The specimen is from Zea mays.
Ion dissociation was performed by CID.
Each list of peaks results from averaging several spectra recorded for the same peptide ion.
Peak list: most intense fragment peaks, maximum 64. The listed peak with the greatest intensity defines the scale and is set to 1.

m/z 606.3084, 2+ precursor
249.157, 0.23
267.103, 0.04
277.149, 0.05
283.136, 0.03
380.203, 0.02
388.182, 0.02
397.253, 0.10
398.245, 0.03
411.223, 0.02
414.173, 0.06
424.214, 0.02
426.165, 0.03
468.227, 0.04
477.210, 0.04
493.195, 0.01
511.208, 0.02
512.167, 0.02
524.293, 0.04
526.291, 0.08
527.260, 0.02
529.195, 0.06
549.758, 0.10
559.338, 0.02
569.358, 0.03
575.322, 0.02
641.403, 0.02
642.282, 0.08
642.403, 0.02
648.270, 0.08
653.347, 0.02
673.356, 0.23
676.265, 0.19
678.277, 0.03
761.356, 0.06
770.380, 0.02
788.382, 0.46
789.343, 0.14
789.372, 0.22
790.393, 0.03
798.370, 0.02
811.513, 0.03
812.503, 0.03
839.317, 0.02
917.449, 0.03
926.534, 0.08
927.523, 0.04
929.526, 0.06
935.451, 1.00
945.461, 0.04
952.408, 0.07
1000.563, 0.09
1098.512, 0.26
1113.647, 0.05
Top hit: LYFDFEHLK
Match probability: 99%
Other contenders: nothing close
Mods: none
Formula: C60H82N12O15
Explained intensity: 68%
Peak labels: 249.157 is a2, 267.103 is internal EH, 277.149 is b2, 397.253 is y3, 414.173 is internal FEH, 424.214 is b3, 426.165 is internal YFD, 468.227 is y7 2+, 526.291 is y4, 527.260 is internal FEHL, 529.195 is internal DFEH, 549.758 is y8 2+, 673.356 is y5, 770.380 is y6-H2O, 788.382 is y6, 789.372 is y6 iso1, 917.449 is y7-H2O, 935.451 is y7, 952.408 is b7, 1098.512 is y8